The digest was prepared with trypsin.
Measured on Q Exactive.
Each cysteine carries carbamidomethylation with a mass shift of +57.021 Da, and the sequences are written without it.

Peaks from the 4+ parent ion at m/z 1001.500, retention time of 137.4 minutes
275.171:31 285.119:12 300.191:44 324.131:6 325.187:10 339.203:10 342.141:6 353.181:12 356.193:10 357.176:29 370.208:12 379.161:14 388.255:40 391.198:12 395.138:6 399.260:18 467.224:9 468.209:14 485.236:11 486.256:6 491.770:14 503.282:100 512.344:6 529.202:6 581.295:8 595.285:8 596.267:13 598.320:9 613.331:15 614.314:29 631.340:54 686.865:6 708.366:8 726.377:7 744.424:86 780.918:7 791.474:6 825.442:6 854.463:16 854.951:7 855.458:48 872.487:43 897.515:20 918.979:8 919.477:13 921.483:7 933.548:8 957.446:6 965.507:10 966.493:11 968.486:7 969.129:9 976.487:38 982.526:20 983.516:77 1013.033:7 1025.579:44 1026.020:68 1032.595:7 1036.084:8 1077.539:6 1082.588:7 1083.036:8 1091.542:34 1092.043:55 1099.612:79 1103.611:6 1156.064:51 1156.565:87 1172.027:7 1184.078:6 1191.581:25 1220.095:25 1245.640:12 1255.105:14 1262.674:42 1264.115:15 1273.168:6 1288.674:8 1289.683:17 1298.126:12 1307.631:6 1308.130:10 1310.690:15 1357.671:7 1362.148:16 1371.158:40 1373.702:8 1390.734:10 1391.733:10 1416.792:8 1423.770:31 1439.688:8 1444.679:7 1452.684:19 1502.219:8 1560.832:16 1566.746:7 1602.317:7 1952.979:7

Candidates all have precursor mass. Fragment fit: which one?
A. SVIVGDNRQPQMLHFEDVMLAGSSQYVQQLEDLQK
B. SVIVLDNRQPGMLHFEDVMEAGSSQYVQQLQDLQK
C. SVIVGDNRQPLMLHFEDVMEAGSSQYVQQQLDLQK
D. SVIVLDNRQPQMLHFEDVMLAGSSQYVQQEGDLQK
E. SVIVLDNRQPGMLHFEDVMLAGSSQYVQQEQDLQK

Answer: B
Matching the b and y ions to the spectrum gives 6 for A, 28 for B, 25 for C, 10 for D and 19 for E.

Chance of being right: 0.99
Peak labels:
m/z 275.171: y2 +QK
m/z 388.255: y3 +L
m/z 503.282: y4 +D
m/z 631.340: y5 +Q
m/z 744.424: y6 +L
m/z 872.487: y7 +Q
m/z 1099.612: y9 +VQ
m/z 1262.674: y10 +Y
m/z 1390.734: y11 +Q
m/z 300.191: b3 +SVI
m/z 399.260: b4 +V
m/z 512.344: b5 +L
m/z 897.515: b8 +DNR
m/z 1025.579: b9 +Q
m/z 1310.690: b12 +PGM
m/z 1423.770: b13 +L
m/z 1560.832: b14 +H
m/z 780.918: b14^2
m/z 918.979: b16^2 +FE
m/z 976.487: b17^2 +D
m/z 1026.020: b18^2 +V
m/z 1091.542: b19^2 +M
m/z 1156.064: b20^2 +E
m/z 1191.581: b21^2 +A
m/z 1220.095: b22^2 +G
m/z 1371.158: b25^2 +SSQ
m/z 1452.684: b26^2 +Y
m/z 1502.219: b27^2 +V
m/z 486.256: y4-NH3
m/z 613.331: y5-H2O
m/z 614.314: y5-NH3
m/z 855.458: y7-NH3
m/z 982.526: y8-H2O
m/z 983.516: y8-NH3
m/z 491.770: y8-H2O^2
m/z 1082.588: y9-NH3
m/z 1245.640: y10-NH3
m/z 1373.702: y11-NH3
m/z 686.865: y11-H2O^2
m/z 1083.036: b19-NH3^2
m/z 1255.105: b23-NH3^2
m/z 1298.126: b24-H2O^2
m/z 1362.148: b25-H2O^2
m/z 356.193: int VQQ
m/z 357.176: int LQD
m/z 370.208: int QQL
m/z 379.161: int SQY
m/z 391.198: int QYV
m/z 485.236: int QLQD
m/z 529.202: int HFED
m/z 919.477: b16^2 iso1
m/z 1092.043: b19^2 iso1
m/z 1156.565: b20^2 iso1
m/z 1391.733: y11 iso1